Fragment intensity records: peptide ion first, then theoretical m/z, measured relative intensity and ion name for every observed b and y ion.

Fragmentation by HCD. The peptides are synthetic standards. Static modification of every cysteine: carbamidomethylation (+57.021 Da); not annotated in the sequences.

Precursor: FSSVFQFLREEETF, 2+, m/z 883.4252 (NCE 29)
166.086 549 y1
235.108 450 b2
267.134 849 y2
322.140 100 b3
810.363 470 y6
923.447 390 y7
1070.515 709 y8
1112.589 140 b9
1198.574 759 y9
1345.642 999 y10
1370.674 190 b11
1499.717 270 b12
1531.743 140 y12

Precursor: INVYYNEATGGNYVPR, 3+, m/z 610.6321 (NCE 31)
175.119 120 y1
186.124 230 y3²⁺
228.134 999 b2
272.172 579 y2
327.203 190 b3
371.240 140 y3
490.266 40 b4
534.303 100 y4
648.346 80 y5
705.368 170 y6
762.389 110 y7
863.437 100 y8
934.474 60 y9
1063.517 20 y10
1177.560 40 y11

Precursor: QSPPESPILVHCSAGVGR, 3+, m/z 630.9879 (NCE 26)
216.098 138 b2
422.198 138 y8²⁺
471.732 34 y9²⁺
528.274 69 y10²⁺
546.299 69 y6
633.343 344 y12²⁺
676.859 276 y13²⁺
706.330 138 y7
741.380 103 y14²⁺
789.906 689 y15²⁺
836.415 34 b8
838.433 999 y16²⁺
843.389 138 y8
881.949 34 y17²⁺
942.457 69 y9

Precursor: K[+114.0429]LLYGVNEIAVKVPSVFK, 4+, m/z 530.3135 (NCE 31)
147.113 140 y1
197.128 40 y3²⁺
289.171 70 y5²⁺
294.181 250 y2
316.692 20 b4²⁺
356.229 450 b2
393.250 20 y3
394.737 20 b6²⁺
402.753 70 y7²⁺
451.758 20 b7²⁺
452.287 80 y8²⁺
469.313 779 b3
477.285 30 y13³⁺
480.282 40 y4
487.805 290 y9²⁺
516.280 40 b8²⁺
544.347 370 y10²⁺
550.647 100 y15³⁺
577.334 559 y5
608.869 200 y11²⁺
632.377 120 b4
657.874 80 b11²⁺
665.890 999 y12²⁺
676.403 230 y6
689.398 649 b5
715.424 170 y13²⁺
743.935 849 y14²⁺
788.466 150 b6
804.498 260 y7
825.467 490 y15²⁺
882.009 20 y16²⁺
902.509 30 b7
903.566 170 y8
974.603 310 y9
1031.552 60 b8
1087.687 90 y10

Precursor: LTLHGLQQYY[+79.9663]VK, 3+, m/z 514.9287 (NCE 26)
147.113 100 y1
215.139 220 b2
246.181 180 y2
318.197 20 b6²⁺
326.641 140 y4²⁺
382.227 250 b7²⁺
390.670 60 y5²⁺
446.256 160 b8²⁺
454.699 80 y6²⁺
465.282 50 b4
489.211 629 y3
522.303 130 b5
527.788 20 b9²⁺
539.752 20 y8²⁺
608.282 300 y9²⁺
635.388 270 b6
649.302 20 b10²⁺
652.274 999 y4
664.824 549 y10²⁺
698.837 80 b11²⁺
715.347 939 y11²⁺
763.446 330 b7
780.333 150 y5
1021.475 20 y7
1078.497 140 y8

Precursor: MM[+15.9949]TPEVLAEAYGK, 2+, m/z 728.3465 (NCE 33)
147.113 80 y1
204.134 270 y2
279.083 999 b2
367.198 200 y3
380.131 420 b3
438.235 240 y4
538.785 250 y10²⁺
567.277 180 y5
589.309 90 y11²⁺
638.314 330 y6
705.295 20 b6
751.398 350 y7
850.467 260 y8
979.509 130 y9
1076.562 999 y10
1177.610 390 y11
1324.645 20 y12

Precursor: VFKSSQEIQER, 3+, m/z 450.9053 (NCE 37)
175.119 589 y1
247.144 70 b2
273.156 10 y4²⁺
304.162 230 y2
375.239 20 b3
432.220 899 y3
462.271 30 b4
545.304 649 y4
549.303 20 b5
552.786 140 y9²⁺
626.320 20 y10²⁺
674.347 420 y5
677.362 40 b6
802.405 130 y6
806.404 40 b7
889.437 320 y7
976.469 999 y8
1104.564 30 y9

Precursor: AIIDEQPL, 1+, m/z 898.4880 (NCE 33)
132.102 220 y1
185.128 999 b2
229.155 929 y2
298.213 330 b3
357.213 60 y3
413.239 460 b4
542.282 340 b5
670.341 110 b6

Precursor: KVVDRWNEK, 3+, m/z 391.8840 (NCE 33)
147.113 999 y1
228.171 69 b2
276.155 207 y2
366.693 207 y5²⁺
473.741 620 y7²⁺
523.275 689 y8²⁺
576.278 69 y4
732.379 138 y5
847.406 482 y6
946.474 276 y7

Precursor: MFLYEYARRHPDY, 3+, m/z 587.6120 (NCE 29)
182.081 40 y1
279.116 130 b2
392.200 20 b3
394.161 20 y3
539.265 40 y8²⁺
603.786 70 y9²⁺
685.318 350 y10²⁺
741.860 999 y11²⁺
815.394 659 y12²⁺

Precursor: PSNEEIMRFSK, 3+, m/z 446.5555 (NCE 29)
147.113 150 y1
185.092 140 b2
234.145 100 y2
299.135 50 b3
334.681 10 y5²⁺
381.213 80 y3
391.223 90 y6²⁺
428.178 120 b4
455.744 60 y7²⁺
479.227 80 b8²⁺
520.266 140 y8²⁺
537.314 150 y4
552.761 40 b9²⁺
557.220 140 b5
577.287 260 y9²⁺
596.277 40 b10²⁺
620.803 999 y10²⁺
668.355 490 y5
781.439 340 y6
910.482 270 y7
1039.524 160 y8

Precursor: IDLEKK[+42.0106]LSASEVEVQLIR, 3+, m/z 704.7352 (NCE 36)
175.119 270 y1
229.118 340 b2
288.203 140 y2
342.202 60 b3
401.287 180 y3
471.245 60 b4
529.346 370 y4
599.340 20 b5
628.414 719 y5
757.457 999 y6
769.445 180 b6
856.525 619 y7
882.529 140 b7
969.562 80 b8
985.568 250 y8
1040.599 60 b9
1072.600 370 y9
1143.637 150 y10
1230.669 190 y11
1256.673 30 b11
1343.753 110 y12
1513.858 30 y13